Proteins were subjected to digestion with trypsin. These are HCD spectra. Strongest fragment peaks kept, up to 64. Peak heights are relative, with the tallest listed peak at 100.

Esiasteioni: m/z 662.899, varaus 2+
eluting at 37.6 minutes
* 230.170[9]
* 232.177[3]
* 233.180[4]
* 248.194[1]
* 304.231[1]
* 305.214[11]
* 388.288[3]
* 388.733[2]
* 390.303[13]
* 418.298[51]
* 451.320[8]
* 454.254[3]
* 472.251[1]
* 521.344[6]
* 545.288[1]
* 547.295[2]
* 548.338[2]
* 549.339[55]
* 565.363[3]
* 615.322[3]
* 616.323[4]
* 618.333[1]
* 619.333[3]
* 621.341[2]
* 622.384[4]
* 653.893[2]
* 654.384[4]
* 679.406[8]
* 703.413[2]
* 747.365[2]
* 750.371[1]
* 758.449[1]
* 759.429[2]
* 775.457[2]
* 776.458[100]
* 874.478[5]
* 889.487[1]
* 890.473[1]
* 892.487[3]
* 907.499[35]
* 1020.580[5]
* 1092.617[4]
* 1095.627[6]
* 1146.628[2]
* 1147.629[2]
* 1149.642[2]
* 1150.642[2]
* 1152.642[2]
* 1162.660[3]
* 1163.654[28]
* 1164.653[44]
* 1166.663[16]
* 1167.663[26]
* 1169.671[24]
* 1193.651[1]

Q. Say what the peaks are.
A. y1 at 451.320, y2 at 565.363, y3 at 622.384, y4 at 679.406, y5 at 776.458, y5^2 at 388.733, y6 at 907.499, y6^2 at 454.254, b1 at 418.298, b2 at 549.339, b4 at 703.413, b6 at 874.478, y2-NH3 at 548.338, y5-NH3 at 759.429, y6-NH3 at 890.473, a1 at 390.303, a2 at 521.344, p-H2O^2 at 653.893, p-NH3^2 at 654.384, cleaved tag at 305.214

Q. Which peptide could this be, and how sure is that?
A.
#1 (tmtpro)-LMPGGNK(tmtpro), near certain

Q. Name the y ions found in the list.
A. y1, y2, y3, y4, y5 and y6.